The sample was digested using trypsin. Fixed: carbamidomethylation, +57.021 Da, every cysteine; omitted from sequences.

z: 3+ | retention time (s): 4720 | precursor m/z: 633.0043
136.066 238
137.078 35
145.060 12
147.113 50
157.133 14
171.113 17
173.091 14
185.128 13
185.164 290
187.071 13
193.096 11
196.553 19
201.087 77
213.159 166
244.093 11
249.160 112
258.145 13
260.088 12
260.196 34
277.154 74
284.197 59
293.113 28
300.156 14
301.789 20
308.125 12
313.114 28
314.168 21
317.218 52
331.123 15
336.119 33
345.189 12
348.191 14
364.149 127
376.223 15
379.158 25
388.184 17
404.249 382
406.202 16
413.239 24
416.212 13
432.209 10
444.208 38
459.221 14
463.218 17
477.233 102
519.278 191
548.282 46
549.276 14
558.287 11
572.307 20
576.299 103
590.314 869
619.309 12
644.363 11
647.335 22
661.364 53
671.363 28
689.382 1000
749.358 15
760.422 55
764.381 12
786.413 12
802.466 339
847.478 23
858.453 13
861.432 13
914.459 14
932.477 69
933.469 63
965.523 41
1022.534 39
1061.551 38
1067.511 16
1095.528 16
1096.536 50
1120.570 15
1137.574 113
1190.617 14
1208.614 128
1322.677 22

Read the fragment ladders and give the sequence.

The neutral mass calculated from the precursor m/z 633.0043 and charge 3+ is 1895.991 Da.

y series read C-terminus first; origin at water plus a proton (19.018):
y1 147.113: +128.095 = K
y2 260.196: +113.083 = L/I
y3 317.218: +57.022 = G
y4 404.249: +87.031 = S
y5 519.278: +115.029 = D
y6 590.314: +71.036 = A
y8 802.466: +212.152 = a gap that may be L/I + V (this step gives no order)
y9 965.523: +163.057 = Y
y10 1022.534: +57.011 = G
y11 1137.574: +115.040 = maybe D
Intact peptide (MH+) less the final y ion: 759.42 = a gap, not read here

b ladder, starting at 1.007 for a proton, read from the N-terminus:
b2 213.159: +212.152 = a gap that may be L/I + V (this step gives no order)
b3 284.197: +71.038 = A
b4 413.239: +129.042 = E
b5 576.299: +163.060 = Y
b6 689.382: +113.083 = L/I
b7 760.422: +71.040 = A
b9 932.477: +172.055 = a gap that may be D + G (this step gives no order)
b10 1095.528: +163.051 = Y
b11 1208.614: +113.086 = L/I

From b 1208.614, y 590.314 and the neutral mass: 99.08 = V

From these steps alone: <gap 212.152>AEYLA<gap 115.040>GYLVADSGLK. L stands for leucine or isoleucine, which have the same mass.

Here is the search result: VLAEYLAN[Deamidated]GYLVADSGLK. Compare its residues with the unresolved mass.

212.152 Da is VL, whose residues add up to 212.152.
115.040 Da is N[Deamidated], whose residues add up to 115.027.
Its calculated mass is 1895.988 Da, and the precursor gives 1895.991.

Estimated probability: 0.98
Matched peaks:
int. SG: 145.060
y1+: 147.113
int. LA-CO: 157.133
int. VA: 171.113
int. AE-CO: 173.091
int. LA: 185.128
a2+: 185.164
int. AN[Deamidated]: 187.071
int. AE: 201.087
b2+: 213.159
int. AN[Deamidated]G: 244.093
int. YL-CO: 249.160
int. SGL: 258.145
int. DSG: 260.088
y2+: 260.196
int. YL: 277.154
b3+: 284.197
int. EY: 293.113
int. LAN[Deamidated]: 300.156
int. LAE: 314.168
y3+: 317.218
int. ADSG: 331.123
int. N[Deamidated]GY: 336.119
y7++: 345.189
int. YLA: 348.191
int. AEY: 364.149
int. YLV: 376.223
y4+: 404.249
b4+: 413.239
int. YLAN[Deamidated]: 463.218
int. LAEY: 477.233
y5+: 519.278
b5-H2O+: 558.287
y6-H2O+: 572.307
b5+: 576.299
y6+: 590.314
y13++: 661.364
b6-H2O+: 671.363
b6+: 689.382
b7+: 760.422
y8+: 802.466
b9-H2O+: 914.459
b9+: 932.477
y9+: 965.523
y10+: 1022.534
b10+: 1095.528
y11+: 1137.574
b11-H2O+: 1190.617
b11+: 1208.614